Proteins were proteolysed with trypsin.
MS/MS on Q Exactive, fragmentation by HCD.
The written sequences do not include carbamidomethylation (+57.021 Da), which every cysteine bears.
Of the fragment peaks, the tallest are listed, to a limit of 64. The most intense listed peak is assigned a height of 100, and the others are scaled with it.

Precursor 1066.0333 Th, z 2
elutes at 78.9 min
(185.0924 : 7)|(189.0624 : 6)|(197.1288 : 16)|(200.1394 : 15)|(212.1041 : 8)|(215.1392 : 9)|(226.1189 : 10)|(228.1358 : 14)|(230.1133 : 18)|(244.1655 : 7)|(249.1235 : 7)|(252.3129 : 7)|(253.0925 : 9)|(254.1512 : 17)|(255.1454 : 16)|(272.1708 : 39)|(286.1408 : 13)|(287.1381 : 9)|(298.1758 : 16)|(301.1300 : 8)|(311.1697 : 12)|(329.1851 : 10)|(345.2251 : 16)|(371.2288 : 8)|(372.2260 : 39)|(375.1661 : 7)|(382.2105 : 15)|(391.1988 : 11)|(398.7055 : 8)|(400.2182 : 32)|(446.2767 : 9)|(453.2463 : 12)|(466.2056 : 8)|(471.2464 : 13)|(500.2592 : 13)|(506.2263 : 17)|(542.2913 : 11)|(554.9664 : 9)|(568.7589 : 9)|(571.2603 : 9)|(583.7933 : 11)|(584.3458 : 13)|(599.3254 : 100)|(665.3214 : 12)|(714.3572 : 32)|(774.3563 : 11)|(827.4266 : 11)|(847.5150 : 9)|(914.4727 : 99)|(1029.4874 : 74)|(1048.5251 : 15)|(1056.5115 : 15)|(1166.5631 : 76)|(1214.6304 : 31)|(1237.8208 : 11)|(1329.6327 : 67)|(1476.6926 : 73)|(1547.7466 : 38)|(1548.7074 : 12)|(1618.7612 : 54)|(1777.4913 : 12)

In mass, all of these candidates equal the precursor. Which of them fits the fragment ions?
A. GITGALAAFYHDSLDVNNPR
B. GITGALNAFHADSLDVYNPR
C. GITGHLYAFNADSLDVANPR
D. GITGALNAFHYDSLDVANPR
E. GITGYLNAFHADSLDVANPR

Answer: A
Matched fragment ions of the b and y series: 17 for A, 4 for B, 2 for C, 4 for D and 2 for E.

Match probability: 99%
Explained peaks: internal-IT-H2O = 197.1288, internal-NP = 212.1041, internal-IT = 215.1392, internal-TGA = 230.1133, a3 = 244.1655, internal-HD = 253.0925, b3-H2O = 254.1512, y2-NH3 = 255.1454, y2 = 272.1708, internal-YH = 301.1300, b4-H2O = 311.1697, b4 = 329.1851, a5 = 372.2260, b5-H2O = 382.2105, b5 = 400.2182, y4 = 500.2592, b7 = 584.3458, y5 = 599.3254, y11^2 = 665.3214, y6 = 714.3572, y13^2 = 774.3563, y7 = 827.4266, y8 = 914.4727, y9 = 1029.4874, y10 = 1166.5631, y11 = 1329.6327, y12 = 1476.6926, y13 = 1547.7466, y14 = 1618.7612